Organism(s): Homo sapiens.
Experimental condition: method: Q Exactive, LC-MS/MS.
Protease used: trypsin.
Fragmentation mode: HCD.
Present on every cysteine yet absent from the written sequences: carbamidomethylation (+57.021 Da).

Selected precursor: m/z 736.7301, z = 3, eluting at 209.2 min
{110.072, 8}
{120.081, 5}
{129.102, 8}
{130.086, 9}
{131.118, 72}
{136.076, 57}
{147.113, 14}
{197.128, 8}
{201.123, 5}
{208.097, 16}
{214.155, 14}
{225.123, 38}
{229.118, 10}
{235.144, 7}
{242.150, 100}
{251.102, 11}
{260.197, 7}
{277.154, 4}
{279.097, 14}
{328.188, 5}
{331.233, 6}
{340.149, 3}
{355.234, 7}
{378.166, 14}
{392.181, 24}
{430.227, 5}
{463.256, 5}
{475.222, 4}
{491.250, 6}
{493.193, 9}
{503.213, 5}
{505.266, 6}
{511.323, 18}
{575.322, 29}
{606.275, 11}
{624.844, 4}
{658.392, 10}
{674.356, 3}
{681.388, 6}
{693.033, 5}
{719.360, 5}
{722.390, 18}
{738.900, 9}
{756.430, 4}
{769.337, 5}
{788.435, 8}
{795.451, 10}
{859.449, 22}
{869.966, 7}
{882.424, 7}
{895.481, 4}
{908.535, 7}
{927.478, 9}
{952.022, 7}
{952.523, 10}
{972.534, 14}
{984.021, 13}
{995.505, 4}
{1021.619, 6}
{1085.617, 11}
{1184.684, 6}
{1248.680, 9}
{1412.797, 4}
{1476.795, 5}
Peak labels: imm H at 110.072; imm F at 120.081; y(1)-H2O at 129.102; y(1)-NH3 at 130.086; imm Y at 136.076; y(1) at 147.113; LD-CO internal at 201.123; a(2) at 214.155; b(2)-NH3 at 225.123; LD internal at 229.118; b(2) at 242.150; DY-CO internal at 251.102; y(2) at 260.197; LY internal at 277.154; DY internal at 279.097; VDL internal at 328.188; y(3) at 331.233; b(3) at 355.234; DYV internal at 378.166; LDY internal at 392.181; y(7)^2+ at 430.227; LDYV internal at 491.250; DYVD internal at 493.193; DLYL internal at 505.266; y(5)-CH4SO at 511.323; y(5) at 575.322; y(10)^2+ at 624.844; y(6)-CH4SO at 658.392; y(11)^2+ at 681.388; y(6) at 722.390; y(12)^2+ at 738.900; y(13)-CH4SO^2+ at 756.430; y(13)^2+ at 788.435; y(7)-CH4SO at 795.451; y(7) at 859.449; y(14)^2+ at 869.966; y(15)-CH4SO^2+ at 895.481; y(8)-CH4SO at 908.535; y(15)^2+ at 927.478; y(16)-CH4SO^2+ at 952.022; y(16)-CH4SO^2+ iso1 at 952.523; y(8) at 972.534; y(16)^2+ at 984.021; y(9)-CH4SO at 1021.619; y(9) at 1085.617; y(10)-CH4SO at 1184.684; y(10) at 1248.680; y(12)-CH4SO at 1412.797; y(12) at 1476.795
Interpretation: LQLDYVDLYLLHFPM(+15.99)ALK
ID confidence: high
Not ruled out: n/a
Modified residues: oxidation on M15 | Chemical formula: C106H162N22O27S | Precursor error: -0.7 ppm | Intensity explained: 80% | Protein: Aldo-keto reductase family 1 member C4 (AKR1C4, P17516) | Position in protein: 106-123 | Organism: Homo sapiens | Measured neutral mass: 2207.168 Da